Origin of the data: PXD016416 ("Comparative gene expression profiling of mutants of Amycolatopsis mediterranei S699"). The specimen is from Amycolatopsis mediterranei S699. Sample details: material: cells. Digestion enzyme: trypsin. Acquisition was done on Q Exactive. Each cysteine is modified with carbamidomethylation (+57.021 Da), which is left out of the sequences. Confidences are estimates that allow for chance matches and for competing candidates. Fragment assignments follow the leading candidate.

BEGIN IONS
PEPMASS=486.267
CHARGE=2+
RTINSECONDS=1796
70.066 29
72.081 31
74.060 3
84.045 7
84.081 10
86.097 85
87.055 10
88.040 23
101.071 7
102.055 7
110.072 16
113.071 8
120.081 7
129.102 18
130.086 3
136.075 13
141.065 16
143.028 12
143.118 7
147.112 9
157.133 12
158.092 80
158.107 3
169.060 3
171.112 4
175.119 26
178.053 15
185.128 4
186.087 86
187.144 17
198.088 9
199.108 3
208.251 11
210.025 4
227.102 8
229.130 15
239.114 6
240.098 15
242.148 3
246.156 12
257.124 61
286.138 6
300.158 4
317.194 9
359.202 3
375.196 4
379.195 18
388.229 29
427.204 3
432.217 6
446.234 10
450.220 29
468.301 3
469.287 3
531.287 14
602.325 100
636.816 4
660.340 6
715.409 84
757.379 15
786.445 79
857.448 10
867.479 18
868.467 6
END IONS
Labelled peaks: y1 175.119; y2 246.156; y3 317.194; y4 388.229; y6 602.325; y7 715.409; y8 786.445; b2 186.087; b3 257.124; b2-NH3 169.060; b3-H2O 239.114; b3-NH3 240.098; a1 87.055; a2 158.092; a3 229.130; internal VA-CO 143.118; internal AI-CO 157.133; internal VA 171.112; internal AI 185.128; internal VAA 242.148; internal DVA 286.138; internal AID 300.158; immonium V 72.081; immonium L/I 86.097; immonium D 88.040
Putative peptide: NAAIDVAAAR, very strong
Chemical formula: C40H70N14O14
Calculated monoisotopic mass: 970.5196 Da
Matched intensity: 67%
Backbone bonds with an ion: 7 of 9
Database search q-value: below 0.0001
Source protein: Phosphoglycerate dehydrogenase (RAM_13840, A0A9R0NV95)
Protein positions: 76-85